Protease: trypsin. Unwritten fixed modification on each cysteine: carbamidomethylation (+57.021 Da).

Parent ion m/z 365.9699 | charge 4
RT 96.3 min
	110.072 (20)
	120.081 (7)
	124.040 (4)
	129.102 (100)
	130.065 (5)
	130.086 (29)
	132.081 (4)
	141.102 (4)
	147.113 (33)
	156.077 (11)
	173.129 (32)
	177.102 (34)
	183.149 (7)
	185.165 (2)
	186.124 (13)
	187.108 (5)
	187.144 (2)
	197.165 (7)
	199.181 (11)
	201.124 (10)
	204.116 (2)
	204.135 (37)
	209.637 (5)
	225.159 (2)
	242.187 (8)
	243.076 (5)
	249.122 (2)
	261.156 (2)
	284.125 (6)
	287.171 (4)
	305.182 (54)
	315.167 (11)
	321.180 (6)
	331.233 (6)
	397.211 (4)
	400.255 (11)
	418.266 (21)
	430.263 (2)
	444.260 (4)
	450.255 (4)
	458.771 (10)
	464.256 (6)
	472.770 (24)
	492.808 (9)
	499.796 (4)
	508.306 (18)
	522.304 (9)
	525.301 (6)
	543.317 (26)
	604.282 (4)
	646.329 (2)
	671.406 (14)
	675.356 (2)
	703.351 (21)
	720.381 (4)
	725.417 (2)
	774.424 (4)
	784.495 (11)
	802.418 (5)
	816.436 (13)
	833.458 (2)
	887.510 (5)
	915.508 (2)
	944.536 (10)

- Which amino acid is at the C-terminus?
  It is lysine (K).

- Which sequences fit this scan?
  1. KLVNRFEGVLTGK (confidence 99%)

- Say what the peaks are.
  120.081,Imm-F
129.102,y1-H2O
130.086,y1-NH3
147.113,y1
186.124,y2-H2O
187.108,y2-NH3
201.124,y4-NH3^2+
204.135,y2
209.637,y4^2+
225.159,b2-NH3
242.187,b2
287.171,y3-H2O
305.182,y3
400.255,y4-H2O
418.266,y4
444.260,b7^2+
464.256,b8-NH3^2+
472.770,b8^2+
522.304,b9^2+
887.510,b7
944.536,b8

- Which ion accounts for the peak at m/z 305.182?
  Ion y3 is the peak at m/z 305.182: the last 3 residues (TGK), charge 1+.

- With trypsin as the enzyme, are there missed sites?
  missed=2; after K1 and R5.